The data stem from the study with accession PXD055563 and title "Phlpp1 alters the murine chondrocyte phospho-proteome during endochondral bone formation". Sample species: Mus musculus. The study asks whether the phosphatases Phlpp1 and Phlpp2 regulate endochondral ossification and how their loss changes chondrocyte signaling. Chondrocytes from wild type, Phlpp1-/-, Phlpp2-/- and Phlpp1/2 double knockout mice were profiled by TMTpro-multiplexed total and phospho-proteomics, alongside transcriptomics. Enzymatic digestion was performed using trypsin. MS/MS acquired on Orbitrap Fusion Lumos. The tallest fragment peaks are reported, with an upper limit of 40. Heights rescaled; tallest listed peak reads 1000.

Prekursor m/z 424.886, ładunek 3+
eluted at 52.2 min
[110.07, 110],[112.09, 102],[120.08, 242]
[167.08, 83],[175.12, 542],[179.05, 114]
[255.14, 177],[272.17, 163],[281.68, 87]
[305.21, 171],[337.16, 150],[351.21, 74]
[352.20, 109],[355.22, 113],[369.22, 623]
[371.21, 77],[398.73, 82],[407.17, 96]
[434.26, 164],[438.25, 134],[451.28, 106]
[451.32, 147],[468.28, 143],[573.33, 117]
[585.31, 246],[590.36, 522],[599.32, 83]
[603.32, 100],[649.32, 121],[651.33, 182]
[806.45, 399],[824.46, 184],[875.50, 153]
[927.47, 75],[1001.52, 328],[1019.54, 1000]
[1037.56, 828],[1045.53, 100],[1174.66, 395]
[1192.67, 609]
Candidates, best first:
* [TMTpro]-ERFS[Phospho]PPR [confident, 99%]
Monoisotopic mass: 1271.6348 Da; From protein: Serrate RNA effector molecule homolog (Srrt, Q99MR6); Location: 64-70; Organism: Mus musculus; Residues the ladder does not order: F3-S4
Peak assignments: 112.09 -> imm R-NH3, 120.08 -> imm F, 175.12 -> y1, 255.14 -> y2-NH3, 272.17 -> y2, 305.21 -> intact tag, 351.21 -> y3-H2O, 352.20 -> y3-NH3, 369.22 -> y3, 371.21 -> y6-H3PO4++, 434.26 -> b1, 438.25 -> y4-H3PO4, 573.33 -> b2-NH3, 585.31 -> y5-H3PO4, 590.36 -> b2, 806.45 -> b4-H3PO4